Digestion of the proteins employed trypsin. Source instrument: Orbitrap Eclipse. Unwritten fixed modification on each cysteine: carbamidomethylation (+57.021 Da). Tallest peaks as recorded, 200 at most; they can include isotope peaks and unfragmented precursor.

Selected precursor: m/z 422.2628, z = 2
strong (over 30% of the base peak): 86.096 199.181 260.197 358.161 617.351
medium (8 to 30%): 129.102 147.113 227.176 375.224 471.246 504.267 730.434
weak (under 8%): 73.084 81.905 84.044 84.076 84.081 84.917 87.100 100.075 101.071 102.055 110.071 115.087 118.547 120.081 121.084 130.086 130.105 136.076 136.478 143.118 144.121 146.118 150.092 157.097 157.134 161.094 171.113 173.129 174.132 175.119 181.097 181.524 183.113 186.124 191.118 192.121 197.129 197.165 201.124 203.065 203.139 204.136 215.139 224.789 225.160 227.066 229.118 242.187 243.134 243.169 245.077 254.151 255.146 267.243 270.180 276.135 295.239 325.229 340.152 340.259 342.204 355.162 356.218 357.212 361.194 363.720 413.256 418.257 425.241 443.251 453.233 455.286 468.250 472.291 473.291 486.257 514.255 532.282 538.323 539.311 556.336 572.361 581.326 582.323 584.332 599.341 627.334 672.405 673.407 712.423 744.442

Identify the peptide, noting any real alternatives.
LLLEDLK (confidence 99%)

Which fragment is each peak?
84.044 [imm(E-H2O)], 84.081 [imm(K-NH3)], 86.096 [imm(L/I)], 87.100 [imm(L/I) 13C], 102.055 [imm(E)], 129.102 [y(1)-H2O], 130.086 [y(1)-NH3], 130.105 [y(1)-H2O 13C], 147.113 [y(1)], 199.181 [a(2)], 201.124 [internal-DL-CO], 215.139 [internal-LE-CO], 227.066 [internal-ED-H2O], 227.176 [b(2)], 229.118 [internal-DL], 242.187 [y(2)-H2O], 243.134 [internal-LE], 243.169 [y(2)-NH3], 245.077 [internal-ED], 260.197 [y(2)], 340.152 [internal-LED-H2O], 340.259 [b(3)], 356.218 [internal-LLE], 357.212 [y(3)-H2O], 358.161 [internal-LED], 375.224 [y(3)], 413.256 [precursor-H2O(2+)], 471.246 [internal-LLED], 486.257 [y(4)-H2O], 504.267 [y(4)], 556.336 [a(5)], 584.332 [b(5)], 599.341 [y(5)-H2O], 617.351 [y(5)], 712.423 [y(6)-H2O], 730.434 [y(6)]